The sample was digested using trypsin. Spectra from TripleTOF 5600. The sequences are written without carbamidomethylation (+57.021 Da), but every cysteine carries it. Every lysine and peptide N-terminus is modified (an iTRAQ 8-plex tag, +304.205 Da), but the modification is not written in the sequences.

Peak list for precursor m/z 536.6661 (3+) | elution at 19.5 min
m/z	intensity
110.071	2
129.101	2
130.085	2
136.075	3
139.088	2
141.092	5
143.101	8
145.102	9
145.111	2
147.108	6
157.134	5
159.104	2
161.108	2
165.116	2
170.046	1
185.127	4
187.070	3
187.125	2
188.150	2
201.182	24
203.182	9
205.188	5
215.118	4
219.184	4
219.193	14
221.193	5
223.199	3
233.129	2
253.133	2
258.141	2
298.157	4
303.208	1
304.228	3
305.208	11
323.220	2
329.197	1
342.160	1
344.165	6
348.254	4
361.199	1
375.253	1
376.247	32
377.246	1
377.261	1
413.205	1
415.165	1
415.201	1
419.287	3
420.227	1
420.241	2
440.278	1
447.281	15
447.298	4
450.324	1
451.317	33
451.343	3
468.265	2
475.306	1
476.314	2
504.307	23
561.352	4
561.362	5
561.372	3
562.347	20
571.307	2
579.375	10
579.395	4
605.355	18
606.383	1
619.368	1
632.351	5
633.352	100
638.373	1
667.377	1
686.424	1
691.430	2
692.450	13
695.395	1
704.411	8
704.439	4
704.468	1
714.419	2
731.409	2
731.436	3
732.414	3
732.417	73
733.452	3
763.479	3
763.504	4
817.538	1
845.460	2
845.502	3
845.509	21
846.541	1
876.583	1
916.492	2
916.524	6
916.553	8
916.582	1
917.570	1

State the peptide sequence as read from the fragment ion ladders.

Since the precursor at m/z 536.6661 has charge 3+, its neutral mass is 1606.976 Da.

Stepping through the y ions from the C-terminus, beginning from water plus a proton (19.018):
y1 451.317: +432.299 = K(+304.21)
y2 579.375: +128.058 = Q
y3 692.450: +113.075 = L/I
y4 763.504: +71.054 = A
y5 876.583: +113.079 = L/I
Last y ion to MH+: 731.40 = a stretch of undetermined residues

b series, read from the N-terminus, beginning at a proton (1.007):
b1 376.247: +375.240 = A with the terminal +304.21
b2 447.281: +71.034 = A
b3 504.307: +57.026 = G
b4 633.352: +129.045 = E
b5 732.417: +99.065 = V
b6 845.502: +113.085 = L/I
b7 916.553: +71.051 = A
Beyond the last b ion, up to the whole peptide (MH+, less water): 673.42 = a stretch of undetermined residues

The match is the peptide AAGEVLALQK. Its calculated mass is 1606.987 Da. The ladders do not distinguish L from I.

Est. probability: 0.99
Assigned peaks: [(157.134, "int(LA-CO)"), (185.127, "int(LA)"), (187.070, "int(GE)"), (348.254, "a1"), (376.247, "b1"), (419.287, "a2"), (447.281, "b2"), (451.317, "y1"), (476.314, "a3"), (504.307, "b3"), (561.362, "y2-H2O"), (562.347, "y2-NH3"), (579.375, "y2"), (605.355, "a4"), (633.352, "b4"), (692.450, "y3"), (714.419, "b5-H2O"), (732.417, "b5"), (763.504, "y4"), (845.502, "b6"), (876.583, "y5"), (916.553, "b7")]